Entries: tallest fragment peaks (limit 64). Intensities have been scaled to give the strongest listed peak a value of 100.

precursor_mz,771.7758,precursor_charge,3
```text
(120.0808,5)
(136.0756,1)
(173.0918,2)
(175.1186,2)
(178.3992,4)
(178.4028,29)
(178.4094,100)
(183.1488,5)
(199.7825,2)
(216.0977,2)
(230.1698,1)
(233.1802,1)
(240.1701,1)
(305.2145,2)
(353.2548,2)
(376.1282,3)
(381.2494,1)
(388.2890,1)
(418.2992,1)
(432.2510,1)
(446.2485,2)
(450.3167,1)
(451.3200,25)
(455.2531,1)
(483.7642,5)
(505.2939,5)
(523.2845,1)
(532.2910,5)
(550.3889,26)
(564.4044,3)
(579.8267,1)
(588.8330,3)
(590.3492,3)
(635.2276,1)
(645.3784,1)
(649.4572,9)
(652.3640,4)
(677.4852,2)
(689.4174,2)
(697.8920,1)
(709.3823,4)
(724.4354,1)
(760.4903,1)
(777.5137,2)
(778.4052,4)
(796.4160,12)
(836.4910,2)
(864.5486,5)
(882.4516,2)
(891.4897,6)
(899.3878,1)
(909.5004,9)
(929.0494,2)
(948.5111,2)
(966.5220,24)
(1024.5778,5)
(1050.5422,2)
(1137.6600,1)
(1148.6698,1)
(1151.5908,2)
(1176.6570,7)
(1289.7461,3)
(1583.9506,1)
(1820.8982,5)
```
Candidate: [TMTpro]-AEFGSLGPLLC[Carbamidomethyl]SQVVK[TMTpro]
Assignment confidence: 0.99
PTMs: a TMTpro tag on the N-terminus, carbamidomethylation on C11 and a TMTpro tag on K16
Intensity explained: 45%
Bond coverage: 13 of 15
Protein match: Transcription initiation factor TFIID subunit 6 (TAF6, P49848)
Position in protein: 450-465
Taxon: Homo sapiens
Order not shown by the fragments: A1-E2, P8-L9
Fragment matches: {"immonium F": 120.0808, "int SQ": 216.0977, "whole tag": 305.2145, "int C[Carbamidomethyl]SQ": 376.1282, "int LGPL": 381.2494, "y_1": 451.3200, "b_2": 505.2939, "y_2": 550.3889, "y_3": 649.4572, "b_3": 652.3640, "b_4": 709.3823, "y_4-NH3": 760.4903, "y_4": 777.5137, "b_5-H2O": 778.4052, "b_5": 796.4160, "y_5": 864.5486, "b_6-H2O": 891.4897, "b_6": 909.5004, "b_7-H2O": 948.5111, "b_7": 966.5220, "y_6": 1024.5778, "y_7": 1137.6600, "a_9": 1148.6698, "b_9": 1176.6570, "b_10": 1289.7461}

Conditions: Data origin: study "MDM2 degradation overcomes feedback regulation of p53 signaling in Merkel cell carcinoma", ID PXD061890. Sample from Homo sapiens. The enzyme used for digestion was trypsin. Recorded with HCD fragmentation (instrument: Orbitrap Fusion Lumos).